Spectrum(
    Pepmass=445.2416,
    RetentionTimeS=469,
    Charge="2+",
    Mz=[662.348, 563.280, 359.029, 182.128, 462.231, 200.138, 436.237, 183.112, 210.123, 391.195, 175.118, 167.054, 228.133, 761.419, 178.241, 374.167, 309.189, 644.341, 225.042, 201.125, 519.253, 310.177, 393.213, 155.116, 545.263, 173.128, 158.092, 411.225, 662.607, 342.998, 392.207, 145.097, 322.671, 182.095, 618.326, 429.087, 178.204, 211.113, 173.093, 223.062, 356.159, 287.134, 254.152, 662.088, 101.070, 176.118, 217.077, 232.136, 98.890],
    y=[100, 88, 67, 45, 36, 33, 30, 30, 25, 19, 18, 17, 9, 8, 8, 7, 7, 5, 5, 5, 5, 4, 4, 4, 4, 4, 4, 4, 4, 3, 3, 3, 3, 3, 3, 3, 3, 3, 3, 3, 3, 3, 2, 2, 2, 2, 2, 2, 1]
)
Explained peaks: a1 at 101.070; internal TA-CO at 145.097; y1-NH3 at 158.092; internal TA at 173.093; internal VT-CO at 173.128; y1 at 175.118; internal VT-H2O at 183.112; a2 at 200.138; internal VT at 201.125; b2-H2O at 210.123; b2 at 228.133; y2-NH3 at 287.134; b3-H2O at 309.189; b3-NH3 at 310.177; y6-H2O++ at 322.671; y3-NH3 at 374.167; y3 at 391.195; b4-NH3 at 411.225; precursor-H2O++ at 436.237; y4 at 462.231; y5-H2O at 545.263; y5 at 563.280; y6-H2O at 644.341; y6 at 662.348; y7 at 761.419
Top hit: QVVTASER
Assignment confidence: near certain, 99%
Matched intensity: 70%
Bonds covered: 6 of 7
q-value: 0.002
From protein: carbonic anhydrase (A0A075WWF4)
Neutral mass: 888.469 Da
Order not fixed by the main ion series: S6-E7

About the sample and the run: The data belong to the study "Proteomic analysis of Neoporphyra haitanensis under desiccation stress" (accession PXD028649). Organism: Pyropia haitanensis. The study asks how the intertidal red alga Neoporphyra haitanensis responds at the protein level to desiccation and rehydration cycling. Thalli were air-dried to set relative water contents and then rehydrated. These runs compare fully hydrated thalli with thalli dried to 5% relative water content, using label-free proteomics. The sample: material: thalli; treatment: hydrated (control). Protease for the digest: trypsin. Data were collected with HCD fragmentation on Orbitrap Fusion Lumos.